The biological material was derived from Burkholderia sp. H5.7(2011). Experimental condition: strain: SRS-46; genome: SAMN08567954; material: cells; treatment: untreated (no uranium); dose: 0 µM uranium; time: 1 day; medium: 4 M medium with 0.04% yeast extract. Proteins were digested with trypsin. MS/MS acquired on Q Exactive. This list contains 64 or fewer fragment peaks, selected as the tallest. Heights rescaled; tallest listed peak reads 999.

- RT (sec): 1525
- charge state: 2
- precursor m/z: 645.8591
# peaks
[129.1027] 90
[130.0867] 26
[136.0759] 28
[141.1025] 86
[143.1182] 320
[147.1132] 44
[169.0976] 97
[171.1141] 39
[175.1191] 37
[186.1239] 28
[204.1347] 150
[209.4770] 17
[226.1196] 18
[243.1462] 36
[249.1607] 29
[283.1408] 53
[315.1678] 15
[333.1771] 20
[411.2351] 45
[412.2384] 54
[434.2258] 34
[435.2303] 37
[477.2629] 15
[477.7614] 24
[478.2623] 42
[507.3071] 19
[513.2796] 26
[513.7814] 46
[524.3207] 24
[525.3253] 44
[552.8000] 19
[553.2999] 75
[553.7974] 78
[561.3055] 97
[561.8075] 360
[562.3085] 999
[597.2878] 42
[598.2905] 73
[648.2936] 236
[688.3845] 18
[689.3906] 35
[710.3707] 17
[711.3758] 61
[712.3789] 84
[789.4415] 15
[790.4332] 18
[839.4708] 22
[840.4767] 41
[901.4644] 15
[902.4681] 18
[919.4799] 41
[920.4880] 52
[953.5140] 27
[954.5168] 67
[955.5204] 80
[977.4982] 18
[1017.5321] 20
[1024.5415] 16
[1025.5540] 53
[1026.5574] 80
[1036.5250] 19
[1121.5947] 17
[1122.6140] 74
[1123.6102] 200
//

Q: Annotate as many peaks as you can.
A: 147.11 y(1); 204.13 y(2); 333.18 y(3); 434.23 y(4); 597.29 y(5); 710.37 y(6); 171.11 b(2); 129.10 y(1)-H2O; 130.09 y(1)-NH3; 186.12 y(2)-H2O; 315.17 y(3)-H2O; 839.47 b(8)-H2O; 143.12 a(2); 136.08 Y immonium

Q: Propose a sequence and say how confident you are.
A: {"GIPANKIYTEGK": "very strong"}